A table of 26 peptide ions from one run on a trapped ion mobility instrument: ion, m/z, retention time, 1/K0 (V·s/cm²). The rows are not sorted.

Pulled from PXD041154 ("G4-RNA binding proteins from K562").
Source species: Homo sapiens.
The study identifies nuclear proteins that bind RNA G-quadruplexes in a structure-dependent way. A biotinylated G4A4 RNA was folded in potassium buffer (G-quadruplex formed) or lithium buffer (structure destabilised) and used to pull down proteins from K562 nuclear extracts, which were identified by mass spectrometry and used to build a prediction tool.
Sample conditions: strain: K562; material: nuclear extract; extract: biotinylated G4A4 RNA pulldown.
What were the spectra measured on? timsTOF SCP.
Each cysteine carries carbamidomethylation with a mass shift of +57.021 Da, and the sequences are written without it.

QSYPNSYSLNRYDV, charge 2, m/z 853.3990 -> 1/K0 1.049, RT 25.5 min
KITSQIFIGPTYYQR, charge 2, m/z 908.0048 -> 1/K0 1.107, RT 26.3 min
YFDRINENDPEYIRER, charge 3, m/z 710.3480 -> 1/K0 0.927, RT 20.1 min
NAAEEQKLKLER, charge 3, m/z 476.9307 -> 1/K0 0.769, RT 12.0 min
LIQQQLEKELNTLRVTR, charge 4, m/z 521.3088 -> 1/K0 0.820, RT 31.7 min
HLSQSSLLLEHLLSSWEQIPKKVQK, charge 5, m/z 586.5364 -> 1/K0 0.834, RT 38.8 min
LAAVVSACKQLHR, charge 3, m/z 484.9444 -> 1/K0 0.763, RT 14.9 min
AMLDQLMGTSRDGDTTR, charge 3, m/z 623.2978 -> 1/K0 0.858, RT 26.3 min
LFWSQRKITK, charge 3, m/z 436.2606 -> 1/K0 0.712, RT 17.7 min
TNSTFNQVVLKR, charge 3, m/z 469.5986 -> 1/K0 0.766, RT 18.4 min
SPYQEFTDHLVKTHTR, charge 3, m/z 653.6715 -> 1/K0 0.891, RT 22.0 min
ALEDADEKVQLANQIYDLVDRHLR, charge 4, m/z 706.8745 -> 1/K0 0.882, RT 38.9 min
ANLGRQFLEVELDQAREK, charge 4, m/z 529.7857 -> 1/K0 0.807, RT 28.2 min
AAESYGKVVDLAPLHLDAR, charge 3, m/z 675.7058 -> 1/K0 0.949, RT 27.7 min
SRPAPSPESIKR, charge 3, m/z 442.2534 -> 1/K0 0.764, RT 8.9 min
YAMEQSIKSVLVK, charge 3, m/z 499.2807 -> 1/K0 0.825, RT 26.0 min
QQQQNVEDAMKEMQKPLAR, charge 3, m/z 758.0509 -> 1/K0 0.967, RT 23.2 min
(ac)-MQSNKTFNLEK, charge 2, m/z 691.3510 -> 1/K0 0.986, RT 21.8 min
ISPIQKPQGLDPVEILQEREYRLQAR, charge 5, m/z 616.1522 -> 1/K0 0.895, RT 30.0 min
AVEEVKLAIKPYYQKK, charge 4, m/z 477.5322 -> 1/K0 0.757, RT 18.5 min
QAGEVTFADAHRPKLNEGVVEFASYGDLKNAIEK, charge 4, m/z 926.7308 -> 1/K0 1.109, RT 29.6 min
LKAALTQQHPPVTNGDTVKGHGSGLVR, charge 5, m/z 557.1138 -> 1/K0 0.913, RT 14.3 min
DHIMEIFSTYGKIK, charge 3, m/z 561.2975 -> 1/K0 0.849, RT 30.7 min
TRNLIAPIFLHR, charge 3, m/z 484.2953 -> 1/K0 0.794, RT 26.1 min
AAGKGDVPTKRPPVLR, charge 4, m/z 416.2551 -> 1/K0 0.786, RT 10.7 min
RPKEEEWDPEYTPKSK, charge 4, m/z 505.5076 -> 1/K0 0.812, RT 14.3 min